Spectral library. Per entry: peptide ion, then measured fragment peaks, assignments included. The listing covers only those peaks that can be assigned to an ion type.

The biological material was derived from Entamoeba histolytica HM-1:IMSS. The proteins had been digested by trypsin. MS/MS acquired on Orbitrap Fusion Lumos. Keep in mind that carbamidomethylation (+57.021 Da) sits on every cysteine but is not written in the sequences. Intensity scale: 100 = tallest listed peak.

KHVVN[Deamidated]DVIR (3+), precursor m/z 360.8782
[158.093,11] <y1-NH3>,
[175.119,100] <y1>,
[249.135,33] <b2-NH3>,
[266.161,29] <b2>,
[271.177,12] <y2-NH3>,
[288.203,89] <y2>,
[290.167,10] <b5 2+>,
[348.203,25] <b3-NH3>,
[365.229,50] <b3>,
[387.272,59] <y3>,
[502.299,61] <y4>,
[617.325,67] <y5>,
[694.351,11] <b6>
Confidence in the match: 0.99

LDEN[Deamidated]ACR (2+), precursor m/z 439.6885
[102.055,56] <imm E>,
[133.043,58] <imm C(cam)>,
[175.119,69] <y1>,
[201.124,41] <a2>,
[229.119,53] <b2>,
[335.152,18] <y2>,
[406.187,66] <y3>,
[521.214,70] <y4>,
[632.252,18] <y5-H2O>,
[650.258,96] <y5>,
[747.275,19] <y6-H2O>,
[765.281,100] <y6>
Confidence in the match: 0.99

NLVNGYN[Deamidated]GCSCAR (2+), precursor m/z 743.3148
[172.072,4] <int(NG)>,
[175.119,30] <y1>,
[186.123,2] <int(VN-CO)>,
[200.139,100] <a2>,
[214.119,4] <int(VN)>,
[228.134,57] <b2>,
[246.156,4] <y2>,
[271.141,4] <int(VNG)>,
[309.193,5] <b3-H2O>,
[310.176,5] <b3-NH3>,
[327.203,31] <b3>,
[335.136,3] <int(NGY)>,
[406.185,3] <y3>,
[413.152,2] <y7 2+>,
[424.219,3] <b4-NH3>,
[493.219,6] <y4>,
[494.685,2] <y8 2+>,
[498.268,3] <b5>,
[621.236,2] <y11-NH3 2+>,
[653.250,4] <y5>,
[710.270,57] <y6>,
[807.286,6] <y7-H2O>,
[808.276,5] <y7-NH3>,
[825.297,63] <y7>,
[988.361,15] <y8>,
[1028.355,2] <y9-NH3>,
[1045.380,45] <y9>,
[1141.407,3] <y10-H2O>,
[1142.400,18] <y10-NH3>,
[1159.425,77] <y10>,
[1241.469,8] <y11-NH3>,
[1258.493,30] <y11>
Confidence in the match: 0.99

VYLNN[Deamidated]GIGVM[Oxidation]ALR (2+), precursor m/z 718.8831
[175.119,17] <y1>,
[200.139,6] <int(LN-CO)>,
[228.134,13] <int(LN)>,
[235.144,100] <a2>,
[249.160,16] <int(YL-CO)>,
[263.139,87] <b2>,
[277.155,8] <int(YL)>,
[288.203,4] <y2>,
[359.240,6] <y3>,
[376.223,7] <b3>,
[391.198,4] <int(YLN)>,
[506.275,11] <y4>,
[531.275,6] <y10 2+>,
[598.367,22] <y6-CH4SO>,
[605.344,6] <y5>,
[662.365,51] <y6>,
[711.452,7] <y7-CH4SO>,
[768.471,26] <y8-CH4SO>,
[775.449,12] <y7>,
[832.471,37] <y8>,
[883.499,35] <y9-CH4SO>,
[947.497,43] <y9>,
[997.541,48] <y10-CH4SO>,
[1044.516,11] <y10-NH3>,
[1061.540,47] <y10>,
[1110.626,22] <y11-CH4SO>,
[1174.625,22] <y11>
Confidence in the match: 0.99

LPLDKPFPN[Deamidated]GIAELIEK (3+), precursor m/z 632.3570
[171.113,15] <int(GI)>,
[183.149,93] <a2>,
[211.144,56] <b2>,
[213.087,15] <int(PN[Deamidated])>,
[217.134,27] <int(PF-CO)>,
[244.129,29] <int(DK)>,
[245.128,25] <int(PF)>,
[258.145,31] <y2-H2O>,
[270.109,12] <int(PN[Deamidated]G)>,
[276.155,38] <y2>,
[314.171,10] <int(IAE)>,
[326.171,35] <int(PLD)>,
[389.240,20] <y3>,
[454.266,35] <int(PLDK)>,
[502.323,19] <y4>,
[542.798,100] <y10 2+>,
[583.275,9] <int(PN[Deamidated]GIAE)>,
[594.661,70] <y16 3+>,
[664.859,11] <y12 2+>,
[697.367,20] <b13 2+>,
[698.386,53] <int(PLDKPF)>,
[702.403,38] <y6>,
[728.906,22] <y13 2+>,
[786.418,39] <y14 2+>,
[811.469,14] <b7>,
[842.961,37] <y15 2+>,
[843.462,45] <y15 2+ M+1>,
[872.508,82] <y8>,
[891.488,29] <y16 2+>,
[891.990,35] <y16 2+ M+1>,
[987.536,46] <y9>,
[1084.589,90] <y10>,
[1328.710,58] <y12>,
[1393.741,12] <b13>
Confidence in the match: 0.99